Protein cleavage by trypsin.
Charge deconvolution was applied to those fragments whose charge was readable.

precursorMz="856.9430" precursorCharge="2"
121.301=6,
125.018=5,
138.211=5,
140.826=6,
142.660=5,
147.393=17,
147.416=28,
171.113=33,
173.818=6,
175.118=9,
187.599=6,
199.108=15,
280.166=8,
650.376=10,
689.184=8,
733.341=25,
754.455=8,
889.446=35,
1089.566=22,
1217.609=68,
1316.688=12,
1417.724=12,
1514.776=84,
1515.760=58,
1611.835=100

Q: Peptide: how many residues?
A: It has 18 residues.

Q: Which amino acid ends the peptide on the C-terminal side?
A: That is arginine (R).

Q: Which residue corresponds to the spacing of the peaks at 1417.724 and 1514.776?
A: The step is 97.052; proline (P) has residue mass 97.053 and matches it.

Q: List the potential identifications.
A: TPPTVGATVGVASTPSDR
Certainty: near certain

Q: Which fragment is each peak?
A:
m/z 171.113: a2+
m/z 175.118: y1+
m/z 199.108: b2+
m/z 733.341: y7+
m/z 889.446: y9+
m/z 1089.566: y11+
m/z 1217.609: y13+
m/z 1316.688: y14+
m/z 1417.724: y15+
m/z 1514.776: y16+
m/z 1611.835: y17+

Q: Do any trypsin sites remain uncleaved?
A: No missed sites.

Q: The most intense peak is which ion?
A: The ion at m/z 1611.835 is y17+, corresponding to the last 17 residues (PPTVGATVGVASTPSDR), charge 1+.

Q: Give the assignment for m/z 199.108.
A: The ion b2+ gives the peak at m/z 199.108; it corresponds to the first 2 residues (TP), charge 1+.